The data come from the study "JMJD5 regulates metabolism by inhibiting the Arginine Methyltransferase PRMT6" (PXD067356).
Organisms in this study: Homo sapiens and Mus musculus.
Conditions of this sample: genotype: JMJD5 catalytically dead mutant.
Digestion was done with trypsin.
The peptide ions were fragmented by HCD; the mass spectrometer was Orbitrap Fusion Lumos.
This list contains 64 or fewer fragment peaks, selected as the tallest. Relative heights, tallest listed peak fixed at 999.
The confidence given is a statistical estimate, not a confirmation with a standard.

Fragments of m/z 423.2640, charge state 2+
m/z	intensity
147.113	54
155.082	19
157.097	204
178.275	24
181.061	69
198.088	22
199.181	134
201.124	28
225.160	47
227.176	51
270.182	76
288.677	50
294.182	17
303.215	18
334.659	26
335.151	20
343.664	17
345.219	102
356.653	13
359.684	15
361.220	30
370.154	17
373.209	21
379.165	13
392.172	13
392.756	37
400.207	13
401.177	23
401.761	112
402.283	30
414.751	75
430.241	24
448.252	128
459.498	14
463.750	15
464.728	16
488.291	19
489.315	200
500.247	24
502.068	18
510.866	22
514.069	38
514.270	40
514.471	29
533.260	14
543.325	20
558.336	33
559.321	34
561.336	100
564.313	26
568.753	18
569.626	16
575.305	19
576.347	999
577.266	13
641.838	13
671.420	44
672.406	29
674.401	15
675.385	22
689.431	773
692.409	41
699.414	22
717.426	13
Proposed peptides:
* (carb)-ILSSVRK - moderate, 80%
Peak annotations: 147.113 is y1, 157.097 is b1, 201.124 is internal-LS, 270.182 is b2, 288.677 is y5 2+, 303.215 is y2, 345.219 is y6 2+, 402.283 is y3, 414.751 is prec-NH3 2+, 430.241 is internal-SSVR, 489.315 is y4, 558.336 is y5-H2O, 559.321 is y5-NH3, 576.347 is y5, 671.420 is y6-H2O, 672.406 is y6-NH3, 689.431 is y6, 699.414 is b6